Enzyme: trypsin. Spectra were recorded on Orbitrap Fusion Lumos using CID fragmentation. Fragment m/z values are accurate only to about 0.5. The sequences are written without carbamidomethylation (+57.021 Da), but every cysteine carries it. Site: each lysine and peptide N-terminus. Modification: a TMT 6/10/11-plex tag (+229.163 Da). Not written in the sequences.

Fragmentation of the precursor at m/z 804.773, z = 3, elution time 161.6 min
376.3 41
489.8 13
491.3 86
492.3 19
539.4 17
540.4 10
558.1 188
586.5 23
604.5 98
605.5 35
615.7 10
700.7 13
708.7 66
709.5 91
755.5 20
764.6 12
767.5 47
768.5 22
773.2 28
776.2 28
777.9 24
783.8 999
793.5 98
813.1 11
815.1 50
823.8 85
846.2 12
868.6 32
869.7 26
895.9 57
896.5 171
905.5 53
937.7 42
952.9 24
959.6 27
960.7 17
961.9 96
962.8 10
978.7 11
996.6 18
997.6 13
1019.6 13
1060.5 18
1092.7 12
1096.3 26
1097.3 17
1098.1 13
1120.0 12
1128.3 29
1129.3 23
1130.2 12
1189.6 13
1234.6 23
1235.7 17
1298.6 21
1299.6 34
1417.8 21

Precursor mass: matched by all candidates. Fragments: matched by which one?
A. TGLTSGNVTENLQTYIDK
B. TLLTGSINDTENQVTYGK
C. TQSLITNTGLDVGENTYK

Candidate A: TGLTSGNVTENLQTYIDK.

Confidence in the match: 0.99
Peak annotations: 376.3 is y1, 491.3 is y2, 492.3 is y2 13C, 604.5 is y3, 605.5 is y3 13C, 767.5 is y4, 768.5 is y4 13C, 773.2 is b13++, 823.8 is b14++, 868.6 is y5, 959.6 is b8, 960.7 is b8 13C, 961.9 is b16++